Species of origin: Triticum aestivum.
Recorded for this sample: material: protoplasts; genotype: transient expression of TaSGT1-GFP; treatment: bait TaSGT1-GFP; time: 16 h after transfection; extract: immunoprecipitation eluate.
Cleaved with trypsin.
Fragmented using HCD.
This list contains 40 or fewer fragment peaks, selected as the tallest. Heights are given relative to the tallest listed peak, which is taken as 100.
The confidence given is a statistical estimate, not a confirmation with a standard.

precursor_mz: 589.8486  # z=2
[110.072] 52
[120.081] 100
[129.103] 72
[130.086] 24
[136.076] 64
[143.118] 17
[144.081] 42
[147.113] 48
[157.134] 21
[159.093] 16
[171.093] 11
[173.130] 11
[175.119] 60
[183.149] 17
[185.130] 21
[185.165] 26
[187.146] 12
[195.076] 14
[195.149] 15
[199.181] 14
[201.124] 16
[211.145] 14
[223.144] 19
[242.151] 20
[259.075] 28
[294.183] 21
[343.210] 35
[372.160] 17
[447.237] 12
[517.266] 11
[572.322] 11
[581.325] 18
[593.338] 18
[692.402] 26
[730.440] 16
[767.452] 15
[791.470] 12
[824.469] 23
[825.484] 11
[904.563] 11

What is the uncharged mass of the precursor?
Multiplying (m/z − 1.00728) by 2 gives a neutral mass of 1177.683 Da.

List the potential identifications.
LAGLGPLVDPAR
Assignment confidence: firm

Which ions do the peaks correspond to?
157.134  a2
175.119  y1
185.130  b2
242.151  b3
343.210  y3
767.452  y7
824.469  y8